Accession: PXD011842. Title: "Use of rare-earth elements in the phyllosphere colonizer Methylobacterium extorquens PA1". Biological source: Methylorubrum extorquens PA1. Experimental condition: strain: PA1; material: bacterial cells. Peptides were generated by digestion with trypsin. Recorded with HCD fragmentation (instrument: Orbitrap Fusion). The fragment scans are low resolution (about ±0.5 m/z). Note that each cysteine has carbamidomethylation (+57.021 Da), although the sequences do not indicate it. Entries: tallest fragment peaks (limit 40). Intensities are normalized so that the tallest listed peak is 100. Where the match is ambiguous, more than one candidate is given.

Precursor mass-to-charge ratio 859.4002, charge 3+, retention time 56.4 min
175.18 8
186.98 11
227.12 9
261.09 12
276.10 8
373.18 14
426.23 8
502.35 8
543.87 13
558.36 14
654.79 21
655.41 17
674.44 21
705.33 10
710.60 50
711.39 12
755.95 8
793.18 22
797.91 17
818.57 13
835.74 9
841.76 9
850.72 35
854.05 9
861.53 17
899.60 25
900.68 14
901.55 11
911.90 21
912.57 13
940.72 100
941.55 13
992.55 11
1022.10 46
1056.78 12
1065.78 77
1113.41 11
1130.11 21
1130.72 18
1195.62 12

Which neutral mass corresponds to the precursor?
2575.179 Da, calculated as (m/z − 1.00728) × 3.

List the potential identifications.
ADMESYGTHYIGRPSPLYYAER (prob. 0.99)

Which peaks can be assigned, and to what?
{"175.18": "y(1)+", "186.98": "b(2)+", "793.18": "y(13)++", "835.74": "y(21)+++", "861.53": "y(14)++", "911.90": "y(15)++", "940.72": "y(16)++", "992.55": "b(9)+", "1022.10": "y(17)++", "1065.78": "y(18)++", "1130.11": "y(19)++", "1195.62": "y(20)++"}

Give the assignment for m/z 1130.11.
The m/z 1130.11 peak is y(19)++, meaning the last 19 residues (ESYGTHYIGRPSPLYYAER), charge 2+.

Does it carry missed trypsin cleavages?
Missed cleavages: none.

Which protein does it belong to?
Tryptophan synthase beta chain (trpB, A0A2N9AHB9), residues 54 to 75.

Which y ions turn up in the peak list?
y1, y13, y14, y15, y16, y17, y18, y19, y20 and y21.